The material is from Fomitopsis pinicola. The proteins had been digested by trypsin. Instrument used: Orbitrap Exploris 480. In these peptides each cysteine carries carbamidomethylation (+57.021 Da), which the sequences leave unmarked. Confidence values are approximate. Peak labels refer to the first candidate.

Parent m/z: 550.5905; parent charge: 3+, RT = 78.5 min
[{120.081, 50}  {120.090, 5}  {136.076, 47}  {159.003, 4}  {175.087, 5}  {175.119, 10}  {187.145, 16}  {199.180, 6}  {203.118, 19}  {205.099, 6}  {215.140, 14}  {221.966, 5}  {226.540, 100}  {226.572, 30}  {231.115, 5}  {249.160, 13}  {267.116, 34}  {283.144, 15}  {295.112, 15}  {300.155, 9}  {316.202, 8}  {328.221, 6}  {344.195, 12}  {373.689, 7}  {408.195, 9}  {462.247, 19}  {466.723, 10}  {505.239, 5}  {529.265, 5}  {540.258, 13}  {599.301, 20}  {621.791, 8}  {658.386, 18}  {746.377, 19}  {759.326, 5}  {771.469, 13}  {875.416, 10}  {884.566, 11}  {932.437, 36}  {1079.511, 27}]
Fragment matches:
175.119 y1
462.247 y3
599.301 y4
300.155 y4²⁺
746.377 y5
373.689 y5²⁺
875.416 y6
932.437 y7
466.723 y7²⁺
1079.511 y8
540.258 y8²⁺
621.791 y9²⁺
295.112 b2
408.195 b3
231.115 b2-CH4SO
344.195 b3-CH4SO
267.116 a2
205.099 internal FG
120.081 imm. F
136.076 imm. Y
Candidate: M[+15.9949]FLYFGEFHTWR
Probability: 0.99
Precursor error: +0.0 ppm
Cleavages seen: 9 of 11
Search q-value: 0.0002
Order taken from the database: M1-F2, T10-W11